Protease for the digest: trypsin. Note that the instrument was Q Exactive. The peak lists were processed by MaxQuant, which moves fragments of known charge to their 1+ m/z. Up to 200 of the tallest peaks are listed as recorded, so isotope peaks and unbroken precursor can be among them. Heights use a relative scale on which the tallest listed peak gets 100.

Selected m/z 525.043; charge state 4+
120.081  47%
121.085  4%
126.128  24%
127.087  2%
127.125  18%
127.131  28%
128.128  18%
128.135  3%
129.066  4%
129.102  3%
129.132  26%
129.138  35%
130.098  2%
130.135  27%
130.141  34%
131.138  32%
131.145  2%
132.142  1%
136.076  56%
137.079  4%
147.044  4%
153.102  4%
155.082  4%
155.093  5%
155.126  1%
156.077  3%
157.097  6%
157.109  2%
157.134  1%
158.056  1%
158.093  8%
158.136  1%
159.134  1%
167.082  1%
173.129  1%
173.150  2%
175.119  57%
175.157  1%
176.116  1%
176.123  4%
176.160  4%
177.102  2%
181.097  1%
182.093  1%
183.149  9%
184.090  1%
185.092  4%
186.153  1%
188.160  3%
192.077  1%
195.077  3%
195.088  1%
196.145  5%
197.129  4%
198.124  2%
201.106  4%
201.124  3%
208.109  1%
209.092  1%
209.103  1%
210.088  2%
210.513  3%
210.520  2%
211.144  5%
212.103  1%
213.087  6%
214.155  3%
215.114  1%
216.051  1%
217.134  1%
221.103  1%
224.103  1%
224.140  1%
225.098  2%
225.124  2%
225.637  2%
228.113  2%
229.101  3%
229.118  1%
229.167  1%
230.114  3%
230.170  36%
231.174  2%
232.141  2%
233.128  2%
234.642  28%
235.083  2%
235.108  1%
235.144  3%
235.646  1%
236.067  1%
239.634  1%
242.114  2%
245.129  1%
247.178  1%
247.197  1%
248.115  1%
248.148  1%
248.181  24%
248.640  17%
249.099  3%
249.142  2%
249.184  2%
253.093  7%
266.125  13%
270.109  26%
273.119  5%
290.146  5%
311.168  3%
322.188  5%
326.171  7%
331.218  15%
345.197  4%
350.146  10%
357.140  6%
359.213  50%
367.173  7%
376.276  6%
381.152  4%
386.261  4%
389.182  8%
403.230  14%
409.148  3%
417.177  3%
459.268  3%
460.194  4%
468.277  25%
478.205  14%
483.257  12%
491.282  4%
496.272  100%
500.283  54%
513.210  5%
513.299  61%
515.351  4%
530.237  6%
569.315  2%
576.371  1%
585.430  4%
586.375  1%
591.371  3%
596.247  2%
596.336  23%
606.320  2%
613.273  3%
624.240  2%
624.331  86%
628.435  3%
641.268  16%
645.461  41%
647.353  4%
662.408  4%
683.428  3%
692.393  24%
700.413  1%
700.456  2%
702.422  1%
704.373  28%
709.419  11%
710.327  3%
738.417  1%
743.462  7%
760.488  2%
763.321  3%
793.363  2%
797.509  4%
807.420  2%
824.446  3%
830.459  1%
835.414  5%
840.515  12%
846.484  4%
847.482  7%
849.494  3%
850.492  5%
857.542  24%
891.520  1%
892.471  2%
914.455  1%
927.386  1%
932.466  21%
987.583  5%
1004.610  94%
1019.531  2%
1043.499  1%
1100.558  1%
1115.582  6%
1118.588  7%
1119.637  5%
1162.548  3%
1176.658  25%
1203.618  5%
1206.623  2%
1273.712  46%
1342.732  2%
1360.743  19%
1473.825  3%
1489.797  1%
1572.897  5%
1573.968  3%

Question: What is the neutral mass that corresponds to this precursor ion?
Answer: Subtract 1.00728 from the m/z and multiply the result by 4: 2096.143 Da.

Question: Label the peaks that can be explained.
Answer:
  175.119 y(1) +R
  645.461 y(3) +IK[TMT6plex]
  760.488 y(4) +D
  857.542 y(5) +P
  1004.610 y(6) +F
  1119.637 y(7) +D
  1176.658 y(8) +G
  1273.712 y(9) +P
  1360.743 y(10) +S
  1473.825 y(11) +I
  359.213 b(1) +[TMT6plex]-E
  496.272 b(2) +H
  248.640 b(2)++
  624.331 b(3) +Q
  824.446 b(5) +IS
  157.109 y(1)-H2O
  158.093 y(1)-NH3
  515.351 y(2)-NH3
  628.435 y(3)-NH3
  743.462 y(4)-NH3
  840.515 y(5)-NH3
  987.583 y(6)-NH3
  1342.732 y(10)-H2O
  239.634 b(2)-H2O++
  606.320 b(3)-H2O
  807.420 b(5)-NH3
  331.218 a(1)
  468.277 a(2)
  596.336 a(3)
  127.087 internal-PG-CO
  155.082 internal-PG
  157.097 internal-SP-CO
  167.082 internal-SP-H2O
  173.129 internal-IS-CO
  185.092 internal-SP
  201.124 internal-IS
  213.087 internal-PD
  217.134 internal-FP-CO
  224.103 internal-SPG-H2O
  229.118 internal-DI
  242.114 internal-SPG
  245.129 internal-FP
  266.125 internal-HQ
  270.109 internal-PGD
  326.171 internal-PDI
  357.140 internal-SPGD
  417.177 internal-PGDF
  586.375 internal-DIK[TMT6plex]
  683.428 internal-PDIK[TMT6plex]
  120.081 imm. F
  230.170 whole tag
  126.128 tag reporter
  127.125 tag reporter
  127.131 tag reporter
  128.128 tag reporter
  128.135 tag reporter
  129.132 tag reporter
  129.138 tag reporter
  130.135 tag reporter
  130.141 tag reporter
  131.138 tag reporter
  131.145 tag reporter
  121.085 imm. F 13C
  132.142 tag reporter 13C
  176.123 y(1) 13C
  231.174 whole tag 13C
  249.142 b(2)++ 13C

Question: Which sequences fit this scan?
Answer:
1) [TMT6plex]-EHQISPGDFPDIK[TMT6plex]R - 99%

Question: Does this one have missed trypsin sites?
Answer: Missed cleavage count: 1; located after K13.

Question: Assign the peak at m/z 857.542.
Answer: What appears at m/z 857.542 is y(5), namely the last 5 residues (PDIKR), charge 1+.